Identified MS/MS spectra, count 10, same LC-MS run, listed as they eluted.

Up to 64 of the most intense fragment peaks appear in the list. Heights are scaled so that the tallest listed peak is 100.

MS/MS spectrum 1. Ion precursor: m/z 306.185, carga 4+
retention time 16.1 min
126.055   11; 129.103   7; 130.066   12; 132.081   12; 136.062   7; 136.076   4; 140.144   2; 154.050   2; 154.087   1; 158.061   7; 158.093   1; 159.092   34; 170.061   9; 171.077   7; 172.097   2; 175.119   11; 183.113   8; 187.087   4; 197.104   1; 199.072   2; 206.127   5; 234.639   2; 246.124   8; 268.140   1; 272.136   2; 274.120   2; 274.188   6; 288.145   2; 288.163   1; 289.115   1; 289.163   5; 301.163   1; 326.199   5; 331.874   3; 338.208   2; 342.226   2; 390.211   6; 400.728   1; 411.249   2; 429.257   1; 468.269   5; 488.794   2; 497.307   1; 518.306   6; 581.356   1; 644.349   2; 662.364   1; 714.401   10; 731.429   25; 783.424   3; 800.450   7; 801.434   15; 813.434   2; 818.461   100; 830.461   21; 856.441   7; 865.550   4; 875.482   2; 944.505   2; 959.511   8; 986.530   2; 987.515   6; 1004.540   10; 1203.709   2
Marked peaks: [(175.12, "y1"), (274.19, "y2"), (411.25, "y3"), (206.13, "y3++"), (468.27, "y4"), (234.64, "y4++"), (581.36, "y5"), (865.55, "y7"), (497.31, "y8++"), (331.87, "y8+++"), (158.09, "y1-NH3"), (488.79, "y8-NH3++")]
Likeliest peptide: EVQRKLGHVR, probability 0.90
Mods: none | Elemental formula: C52H92N20O14 | Bond coverage: 7 of 9 | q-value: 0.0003 | Protein: Centrosomal protein of 290 kDa (CEP290, O15078) | Precursor neutral mass: 1220.711 Da

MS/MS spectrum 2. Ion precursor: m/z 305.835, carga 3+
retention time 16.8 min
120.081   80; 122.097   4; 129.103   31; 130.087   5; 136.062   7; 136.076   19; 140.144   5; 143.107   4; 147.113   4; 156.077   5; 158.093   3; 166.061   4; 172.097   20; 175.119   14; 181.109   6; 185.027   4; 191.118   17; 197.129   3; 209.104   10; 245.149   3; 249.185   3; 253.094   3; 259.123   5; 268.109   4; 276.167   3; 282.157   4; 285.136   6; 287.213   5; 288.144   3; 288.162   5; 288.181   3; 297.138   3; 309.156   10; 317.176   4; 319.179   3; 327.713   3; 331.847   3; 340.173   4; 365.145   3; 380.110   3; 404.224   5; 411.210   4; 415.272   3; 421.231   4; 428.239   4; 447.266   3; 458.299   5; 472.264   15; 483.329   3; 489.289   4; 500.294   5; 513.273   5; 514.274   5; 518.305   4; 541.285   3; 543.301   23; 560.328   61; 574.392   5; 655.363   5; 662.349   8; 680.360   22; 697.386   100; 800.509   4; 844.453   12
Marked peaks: [(175.12, "y1"), (276.17, "y2"), (489.29, "y4"), (245.15, "y4++"), (560.33, "y5"), (697.39, "y6"), (844.45, "y7"), (282.16, "y7+++"), (158.09, "y1-NH3"), (472.26, "y4-NH3"), (543.30, "y5-NH3"), (680.36, "y6-NH3"), (191.12, "a2"), (181.11, "int(HA-CO)"), (209.10, "int(HA)"), (285.14, "int(FH)"), (120.08, "imm. F")]
Likeliest peptide: AFHAGRTR, probability 0.99
Mods: none | Elemental formula: C39H62N16O10 | Bond coverage: 6 of 7 | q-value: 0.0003 | Protein: Aldehyde dehydrogenase family 3 member B1 (ALDH3B1, P43353) | Precursor neutral mass: 914.483 Da

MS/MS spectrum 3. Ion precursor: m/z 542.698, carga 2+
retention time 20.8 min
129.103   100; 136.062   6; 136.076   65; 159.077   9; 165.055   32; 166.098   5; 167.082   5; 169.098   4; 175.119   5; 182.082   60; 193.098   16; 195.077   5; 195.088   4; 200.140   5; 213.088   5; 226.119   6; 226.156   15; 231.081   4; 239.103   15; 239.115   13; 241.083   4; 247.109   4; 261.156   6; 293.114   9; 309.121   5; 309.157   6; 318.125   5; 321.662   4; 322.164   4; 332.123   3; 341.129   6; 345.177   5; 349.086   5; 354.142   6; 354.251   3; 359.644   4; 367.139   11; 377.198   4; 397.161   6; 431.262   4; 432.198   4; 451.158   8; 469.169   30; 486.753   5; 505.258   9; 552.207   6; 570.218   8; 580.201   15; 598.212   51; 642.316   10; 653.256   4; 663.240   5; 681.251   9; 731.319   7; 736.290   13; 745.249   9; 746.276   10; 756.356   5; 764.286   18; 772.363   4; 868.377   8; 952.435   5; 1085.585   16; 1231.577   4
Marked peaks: [(182.08, "y1"), (239.10, "y2"), (239.12, "b2"), (354.14, "b3"), (469.17, "b4"), (598.21, "b5"), (745.25, "b6"), (451.16, "b4-H2O"), (580.20, "b5-H2O"), (681.25, "b6-CH4SO"), (570.22, "a5"), (136.08, "imm. Y")]
Likeliest peptide: HTDDEM[+15.9949]TGY, probability 0.99
Mods: oxidation on M6 | Elemental formula: C43H61N11O20S | Bond coverage: 7 of 8 | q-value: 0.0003 | Protein: Mitogen-activated protein kinase 14 (MAPK14, Q16539) | Precursor neutral mass: 1083.381 Da

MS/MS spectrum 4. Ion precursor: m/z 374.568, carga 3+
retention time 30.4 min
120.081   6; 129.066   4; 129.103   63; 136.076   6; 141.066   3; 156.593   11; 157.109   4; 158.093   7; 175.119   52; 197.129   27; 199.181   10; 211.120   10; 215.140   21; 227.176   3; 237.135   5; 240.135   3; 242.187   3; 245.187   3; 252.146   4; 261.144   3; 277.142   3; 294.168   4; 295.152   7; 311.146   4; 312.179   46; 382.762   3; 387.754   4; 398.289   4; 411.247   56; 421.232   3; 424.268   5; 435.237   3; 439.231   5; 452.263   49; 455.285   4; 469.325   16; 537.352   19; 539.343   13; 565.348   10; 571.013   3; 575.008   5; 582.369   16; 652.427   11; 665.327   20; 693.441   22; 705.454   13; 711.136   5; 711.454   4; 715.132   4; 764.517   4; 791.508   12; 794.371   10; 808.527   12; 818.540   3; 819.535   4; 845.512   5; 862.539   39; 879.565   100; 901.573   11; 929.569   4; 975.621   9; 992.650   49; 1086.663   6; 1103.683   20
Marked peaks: [(175.12, "y1"), (312.18, "y2"), (156.59, "y2++"), (411.25, "y3"), (539.34, "y4"), (652.43, "y5"), (808.53, "y6"), (879.57, "y7"), (992.65, "y8"), (711.45, "b6"), (157.11, "y1-H2O"), (158.09, "y1-NH3"), (294.17, "y2-H2O"), (295.15, "y2-NH3"), (791.51, "y6-NH3"), (862.54, "y7-NH3"), (975.62, "y8-NH3"), (452.26, "b4-H2O"), (565.35, "b5-H2O"), (693.44, "b6-H2O"), (929.57, "b8-H2O"), (215.14, "a2"), (237.14, "int(VH)"), (242.19, "int(LK)"), (398.29, "int(RLK)"), (469.33, "int(ARLK)")]
Likeliest peptide: ELARLKVHR, probability 0.99
Mods: none | Elemental formula: C49H88N18O12 | Bond coverage: 8 of 8 | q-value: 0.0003 | Protein: 28S rRNA (cytosine-C(5))-methyltransferase (NSUN5, Q96P11) | Precursor neutral mass: 1120.682 Da

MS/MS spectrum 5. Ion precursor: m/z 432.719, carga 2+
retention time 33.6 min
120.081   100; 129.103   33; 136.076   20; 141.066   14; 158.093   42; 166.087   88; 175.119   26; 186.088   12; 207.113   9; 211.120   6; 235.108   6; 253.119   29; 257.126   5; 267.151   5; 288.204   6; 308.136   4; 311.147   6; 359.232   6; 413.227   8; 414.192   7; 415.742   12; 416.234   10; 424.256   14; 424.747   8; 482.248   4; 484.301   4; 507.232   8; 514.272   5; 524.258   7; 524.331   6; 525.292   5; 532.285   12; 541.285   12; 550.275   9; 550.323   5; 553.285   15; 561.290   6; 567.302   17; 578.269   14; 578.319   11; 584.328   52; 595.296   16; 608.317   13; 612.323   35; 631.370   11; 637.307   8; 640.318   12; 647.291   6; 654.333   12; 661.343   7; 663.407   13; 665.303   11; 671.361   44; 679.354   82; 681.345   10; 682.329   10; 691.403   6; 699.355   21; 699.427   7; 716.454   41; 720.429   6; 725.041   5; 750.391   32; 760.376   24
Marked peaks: [(166.09, "y1"), (253.12, "y2"), (608.32, "y6"), (679.35, "y7"), (750.39, "y8"), (186.09, "b2"), (257.13, "b3"), (413.23, "b4"), (541.29, "b6"), (612.32, "b7"), (699.36, "b8"), (235.11, "y2-H2O"), (661.34, "y7-H2O"), (524.26, "b6-NH3"), (595.30, "b7-NH3"), (681.35, "b8-H2O"), (682.33, "b8-NH3"), (158.09, "a2"), (584.33, "a7"), (671.36, "a8"), (120.08, "imm. F")]
Likeliest peptide: NAARAGASF, probability 0.99
Mods: none | Elemental formula: C36H57N13O12 | Bond coverage: 7 of 8 | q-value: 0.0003 | Protein: Melanoma-associated antigen D4 (MAGED4, Q96JG8) | Precursor neutral mass: 863.423 Da

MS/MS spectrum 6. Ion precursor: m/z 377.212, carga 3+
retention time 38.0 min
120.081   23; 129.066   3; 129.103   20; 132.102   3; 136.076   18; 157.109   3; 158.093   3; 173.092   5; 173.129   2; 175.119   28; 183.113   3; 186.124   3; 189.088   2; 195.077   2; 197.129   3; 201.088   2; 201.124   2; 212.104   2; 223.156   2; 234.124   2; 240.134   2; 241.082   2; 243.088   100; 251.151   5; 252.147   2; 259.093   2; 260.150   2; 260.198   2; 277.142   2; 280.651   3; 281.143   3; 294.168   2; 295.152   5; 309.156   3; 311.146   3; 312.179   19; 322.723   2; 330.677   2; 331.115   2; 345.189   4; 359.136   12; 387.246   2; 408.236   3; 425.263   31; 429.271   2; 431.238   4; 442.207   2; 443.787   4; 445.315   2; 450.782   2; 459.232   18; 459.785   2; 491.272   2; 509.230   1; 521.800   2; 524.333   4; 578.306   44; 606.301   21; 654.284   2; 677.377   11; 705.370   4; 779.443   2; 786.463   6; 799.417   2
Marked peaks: [(175.12, "y1"), (312.18, "y2"), (425.26, "y3"), (524.33, "y4"), (521.80, "y8++"), (189.09, "b2"), (345.19, "b3"), (459.23, "b4"), (606.30, "b5"), (705.37, "b6"), (157.11, "y1-H2O"), (158.09, "y1-NH3"), (294.17, "y2-H2O"), (295.15, "y2-NH3"), (408.24, "y3-NH3"), (442.21, "b4-NH3"), (431.24, "a4"), (578.31, "a5"), (677.38, "a6"), (120.08, "imm. F")]
Likeliest peptide: STRNFVIHR, probability 0.99
Mods: none | Elemental formula: C49H80N18O13 | Bond coverage: 8 of 8 | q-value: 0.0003 | Protein: Rho guanine nucleotide exchange factor 2 (ARHGEF2, Q92974) | Precursor neutral mass: 1128.614 Da

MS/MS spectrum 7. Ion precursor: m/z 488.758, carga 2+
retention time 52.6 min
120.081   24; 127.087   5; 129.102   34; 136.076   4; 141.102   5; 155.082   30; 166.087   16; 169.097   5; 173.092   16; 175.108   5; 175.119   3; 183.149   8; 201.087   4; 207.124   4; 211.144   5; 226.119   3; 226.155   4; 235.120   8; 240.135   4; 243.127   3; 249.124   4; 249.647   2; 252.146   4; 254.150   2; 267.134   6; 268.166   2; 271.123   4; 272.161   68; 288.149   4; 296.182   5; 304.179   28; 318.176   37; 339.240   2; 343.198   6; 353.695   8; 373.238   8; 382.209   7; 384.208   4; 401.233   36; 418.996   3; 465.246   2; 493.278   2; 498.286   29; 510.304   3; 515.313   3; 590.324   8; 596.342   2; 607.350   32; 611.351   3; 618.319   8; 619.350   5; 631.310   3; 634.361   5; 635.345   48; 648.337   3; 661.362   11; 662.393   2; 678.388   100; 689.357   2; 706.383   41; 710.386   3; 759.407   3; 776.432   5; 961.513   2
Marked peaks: [(166.09, "y1"), (267.13, "y2"), (648.34, "y6"), (776.43, "y7"), (201.09, "b2"), (596.34, "b6"), (710.39, "b7"), (249.12, "y2-H2O"), (631.31, "y6-NH3"), (759.41, "y7-NH3"), (173.09, "a2"), (120.08, "imm. F")]
Likeliest peptide: AEKPIGNTF, probability 0.90
Mods: none | Elemental formula: C44H69N11O14 | Bond coverage: 5 of 8 | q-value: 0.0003 | Protein: SH3 domain-containing protein 19 (SH3D19, Q5HYK7) | Precursor neutral mass: 975.501 Da

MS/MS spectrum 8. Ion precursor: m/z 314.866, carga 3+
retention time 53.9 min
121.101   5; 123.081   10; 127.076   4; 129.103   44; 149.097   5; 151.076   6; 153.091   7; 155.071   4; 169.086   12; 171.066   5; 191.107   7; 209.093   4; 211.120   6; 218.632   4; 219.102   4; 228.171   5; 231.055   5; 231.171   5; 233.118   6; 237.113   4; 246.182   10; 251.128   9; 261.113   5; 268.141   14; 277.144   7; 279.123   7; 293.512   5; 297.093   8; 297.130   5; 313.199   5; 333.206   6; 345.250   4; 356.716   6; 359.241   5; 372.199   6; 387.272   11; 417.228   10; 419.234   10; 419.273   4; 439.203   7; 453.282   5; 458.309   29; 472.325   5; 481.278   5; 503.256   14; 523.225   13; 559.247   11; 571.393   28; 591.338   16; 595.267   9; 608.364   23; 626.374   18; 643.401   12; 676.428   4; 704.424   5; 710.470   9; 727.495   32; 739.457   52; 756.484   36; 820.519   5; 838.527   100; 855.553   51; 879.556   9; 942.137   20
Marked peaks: [(231.17, "y2"), (387.27, "y3"), (458.31, "y4"), (571.39, "y5"), (727.50, "y6"), (855.55, "y7"), (372.20, "b3"), (356.72, "b6++"), (710.47, "y6-NH3"), (838.53, "y7-NH3")]
Likeliest peptide: SQRLARLV, probability 0.99
Mods: none | Elemental formula: C40H75N15O11 | Bond coverage: 6 of 7 | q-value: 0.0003 | Protein: Indoleamine 2,3-dioxygenase 1 (IDO1, P14902) | Precursor neutral mass: 941.576 Da

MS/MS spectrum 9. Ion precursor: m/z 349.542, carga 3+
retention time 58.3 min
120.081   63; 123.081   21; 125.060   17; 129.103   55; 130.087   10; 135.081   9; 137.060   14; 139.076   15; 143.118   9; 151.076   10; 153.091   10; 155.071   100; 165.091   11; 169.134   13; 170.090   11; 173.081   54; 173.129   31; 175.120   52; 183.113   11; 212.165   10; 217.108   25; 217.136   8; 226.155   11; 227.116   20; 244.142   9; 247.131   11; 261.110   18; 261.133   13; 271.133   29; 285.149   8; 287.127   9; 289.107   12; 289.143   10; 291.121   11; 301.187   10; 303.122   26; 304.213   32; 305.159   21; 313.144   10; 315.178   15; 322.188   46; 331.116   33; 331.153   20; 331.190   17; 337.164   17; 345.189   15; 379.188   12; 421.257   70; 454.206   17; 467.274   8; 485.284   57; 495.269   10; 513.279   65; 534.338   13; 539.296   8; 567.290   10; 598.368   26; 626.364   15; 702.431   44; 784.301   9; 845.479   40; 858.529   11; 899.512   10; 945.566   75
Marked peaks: [(175.12, "y1"), (322.19, "y2"), (421.26, "y3"), (534.34, "y4"), (702.43, "y6"), (858.53, "y7"), (945.57, "y8"), (345.19, "b3"), (513.28, "b5"), (626.36, "b6"), (305.16, "y2-NH3"), (495.27, "b5-H2O"), (485.28, "a5"), (598.37, "a6"), (120.08, "imm. F")]
Likeliest peptide: TSRPAIVFR, probability 0.99
Mods: none | Elemental formula: C47H79N15O12 | Bond coverage: 7 of 8 | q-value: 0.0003 | Protein: Host cell factor 2 (HCFC2, Q9Y5Z7) | Precursor neutral mass: 1045.604 Da

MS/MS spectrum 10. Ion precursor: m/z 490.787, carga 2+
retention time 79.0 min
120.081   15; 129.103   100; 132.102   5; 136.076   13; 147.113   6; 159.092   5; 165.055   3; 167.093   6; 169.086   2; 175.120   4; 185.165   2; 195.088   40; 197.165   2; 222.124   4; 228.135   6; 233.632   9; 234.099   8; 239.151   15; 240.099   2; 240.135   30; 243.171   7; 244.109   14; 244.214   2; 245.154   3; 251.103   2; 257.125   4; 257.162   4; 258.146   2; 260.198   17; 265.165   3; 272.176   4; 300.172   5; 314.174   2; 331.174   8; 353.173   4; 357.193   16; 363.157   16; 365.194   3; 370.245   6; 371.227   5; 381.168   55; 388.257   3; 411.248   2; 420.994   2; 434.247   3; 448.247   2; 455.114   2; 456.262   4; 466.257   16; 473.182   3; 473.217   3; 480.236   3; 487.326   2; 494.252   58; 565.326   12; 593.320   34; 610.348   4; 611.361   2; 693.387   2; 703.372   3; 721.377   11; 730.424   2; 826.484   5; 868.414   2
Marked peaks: [(132.10, "y1"), (260.20, "y2"), (388.26, "y3"), (487.33, "y4"), (195.09, "b2"), (381.17, "b3"), (494.25, "b4"), (593.32, "b5"), (721.38, "b6"), (243.17, "y2-NH3"), (370.25, "y3-H2O"), (371.23, "y3-NH3"), (826.48, "y7-NH3"), (363.16, "b3-H2O"), (703.37, "b6-H2O"), (167.09, "a2"), (353.17, "a3"), (466.26, "a4"), (565.33, "a5"), (693.39, "a6"), (228.14, "int(VQ)"), (244.11, "int(GW)"), (257.16, "int(QK)"), (272.18, "int(WI-CO)"), (300.17, "int(WI)"), (357.19, "int(GWI)"), (456.26, "int(GWIV)"), (159.09, "imm. W")]
Likeliest peptide: HGWIVQKI, probability 0.99
Mods: none | Elemental formula: C47H73N13O10 | Bond coverage: 6 of 7 | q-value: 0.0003 | Protein: Glycolipid transfer protein (GLTP, Q9NZD2) | Precursor neutral mass: 979.559 Da

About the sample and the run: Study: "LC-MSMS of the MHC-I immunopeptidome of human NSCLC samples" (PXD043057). Sample source (organism): Homo sapiens. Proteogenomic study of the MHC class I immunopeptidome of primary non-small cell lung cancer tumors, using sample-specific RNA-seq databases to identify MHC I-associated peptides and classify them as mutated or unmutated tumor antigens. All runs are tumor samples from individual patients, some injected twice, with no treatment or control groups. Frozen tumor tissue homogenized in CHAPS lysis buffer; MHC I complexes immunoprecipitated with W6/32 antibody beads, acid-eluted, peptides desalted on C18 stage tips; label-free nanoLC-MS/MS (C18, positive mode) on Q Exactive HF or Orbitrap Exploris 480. Recorded for this sample: material: lung tumor tissue; clinical group: non-small cell lung carcinoma; extract: MHC class I immunoprecipitation (W6/32), eluted peptides. The spectra come from peptides that were not subjected to protease digestion.